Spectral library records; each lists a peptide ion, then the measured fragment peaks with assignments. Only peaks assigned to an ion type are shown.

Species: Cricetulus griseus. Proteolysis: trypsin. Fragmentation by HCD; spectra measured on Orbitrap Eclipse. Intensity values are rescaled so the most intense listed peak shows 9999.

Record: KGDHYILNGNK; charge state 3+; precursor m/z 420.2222
136.076  9999 imm(Y) / 147.113  1738 y1 / 292.628  2322 b5-NH3++ / 318.172  1352 y3 / 432.220  1669 y4 / 438.210  4453 b4 / 545.302  5546 y5 / 565.778  1691 y10++ /
584.246  1743 b5-NH3 / 601.268  2464 b5 / 658.393  1837 y6
Confidence in the match: near certain, 99%

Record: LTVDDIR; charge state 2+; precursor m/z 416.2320
173.128  1795 int. TV-CO / 175.118  2226 y1 / 183.112  590 int. TV-H2O / 187.144  6445 a2 / 197.128  1040 b2-H2O / 201.123  696 int. TV / 215.139  3159 b2 / 288.202  9940 y2 /
309.166  579 y5++ / 403.229  1479 y3 / 518.256  3830 y4 / 617.323  9999 y5 / 718.370  7040 y6
Confidence in the match: near certain, 99%